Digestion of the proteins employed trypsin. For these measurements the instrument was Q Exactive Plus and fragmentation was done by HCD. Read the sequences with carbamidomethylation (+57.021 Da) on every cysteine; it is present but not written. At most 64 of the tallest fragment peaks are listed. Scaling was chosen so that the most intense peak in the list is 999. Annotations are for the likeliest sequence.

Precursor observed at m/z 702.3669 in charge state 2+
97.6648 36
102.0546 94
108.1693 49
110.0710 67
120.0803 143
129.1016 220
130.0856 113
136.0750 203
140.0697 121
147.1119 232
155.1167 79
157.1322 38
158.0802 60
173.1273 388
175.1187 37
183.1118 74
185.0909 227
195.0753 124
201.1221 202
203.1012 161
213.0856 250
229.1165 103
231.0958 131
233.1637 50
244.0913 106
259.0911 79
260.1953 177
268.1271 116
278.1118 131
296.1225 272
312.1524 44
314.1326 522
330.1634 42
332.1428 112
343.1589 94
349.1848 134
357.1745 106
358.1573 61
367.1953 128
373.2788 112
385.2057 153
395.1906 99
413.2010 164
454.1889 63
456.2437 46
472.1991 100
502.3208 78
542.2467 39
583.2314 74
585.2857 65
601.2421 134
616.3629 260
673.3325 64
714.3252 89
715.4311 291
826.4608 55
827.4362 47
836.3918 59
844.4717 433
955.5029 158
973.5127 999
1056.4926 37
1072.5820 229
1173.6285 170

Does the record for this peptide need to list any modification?
No modification to report.

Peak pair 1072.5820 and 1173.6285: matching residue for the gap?
The distance between the peaks is 101.0465, which fits the residue mass of threonine (T), 101.0477.

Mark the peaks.
- y8, 973.5127
- b3-H2O, 314.1326
- y7, 844.4717
- TV-CO internal, 173.1273
- y6, 715.4311
- y5, 616.3629
- b2-H2O, 213.0856
- y1, 147.1119
- y9, 1072.5820
- y1-H2O, 129.1016
- TV internal, 201.1221
- y2, 260.1953
- y10, 1173.6285
- b4-H2O, 413.2010
- a2, 203.1012
- y8-H2O, 955.5029
- b2, 231.0958
- y1-NH3, 130.0856
- b3, 332.1428
- y3, 373.2788
- NEI internal, 357.1745
- NE internal, 244.0913
- VE internal, 229.1165
- EEVN internal, 472.1991
- EVN internal, 343.1589
- a1, 102.0546
- EE internal, 259.0911
- y4, 502.3208
- TV-H2O internal, 183.1118
- VEE internal, 358.1573
- y7-H2O, 826.4608
- VNEI internal, 456.2437
- TVE-H2O internal, 312.1524
- TVE internal, 330.1634
- b5-H2O, 542.2467

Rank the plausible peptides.
ETTVEEVNEILK
Estimated confidence: confident, 99%
Lower-ranked matches: none close

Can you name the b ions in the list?
b2 and b3.